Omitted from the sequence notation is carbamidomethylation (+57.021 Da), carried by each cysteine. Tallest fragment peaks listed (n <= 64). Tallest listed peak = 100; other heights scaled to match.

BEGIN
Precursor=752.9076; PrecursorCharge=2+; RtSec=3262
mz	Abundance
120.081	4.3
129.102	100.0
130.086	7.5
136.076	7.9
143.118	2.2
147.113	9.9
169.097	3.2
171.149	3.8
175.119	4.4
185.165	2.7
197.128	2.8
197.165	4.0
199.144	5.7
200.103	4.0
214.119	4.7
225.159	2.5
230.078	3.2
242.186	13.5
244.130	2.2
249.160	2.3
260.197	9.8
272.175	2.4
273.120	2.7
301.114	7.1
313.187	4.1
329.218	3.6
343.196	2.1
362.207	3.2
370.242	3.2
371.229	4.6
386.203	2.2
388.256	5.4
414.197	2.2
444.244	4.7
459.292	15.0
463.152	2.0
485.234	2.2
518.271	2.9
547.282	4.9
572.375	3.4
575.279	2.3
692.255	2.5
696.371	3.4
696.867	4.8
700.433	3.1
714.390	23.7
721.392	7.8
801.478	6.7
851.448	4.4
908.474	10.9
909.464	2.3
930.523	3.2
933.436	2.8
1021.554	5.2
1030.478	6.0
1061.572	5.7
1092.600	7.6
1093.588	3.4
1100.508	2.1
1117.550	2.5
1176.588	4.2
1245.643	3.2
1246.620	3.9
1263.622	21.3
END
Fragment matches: y1 147.113 | y2 260.197 | y3 388.256 | y4 459.292 | y5 572.375 | y6 700.433 | y7 801.478 | y8 930.523 | y9 1061.572 | y10 1176.588 | y11 1263.622 | y12^2 696.371 | b2 242.186 | b3 329.218 | b4 444.244 | b5 575.279 | b8 933.436 | b10 1117.550 | y1-18 129.102 | y1-17 130.086 | y3-18 370.242 | y3-17 371.229 | y11-17 1246.620 | b2-17 225.159 | b10-17 1100.508 | int QIA 313.187 | int TQI 343.196 | int SDME 463.152 | y12^2 13C 696.867
Candidates, best first:
1. LKSDMETQIAQLK (high, 99%)
PTMs: none
Monoisotopic mass: 1503.7967 Da
Precursor mass error: +2.6 ppm
Matched intensity: 61%
Bond coverage: 12 of 12
Measured neutral mass: 1503.801 Da
Residues the ladder does not order: none

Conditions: Conditions of this sample: organism: Clostridium kluyveri-dominated enrichment culture; material: cell pellet; medium: mineral medium. Proteolysis was carried out with trypsin. Peptides were fragmented with HCD and the spectra were recorded on Q Exactive.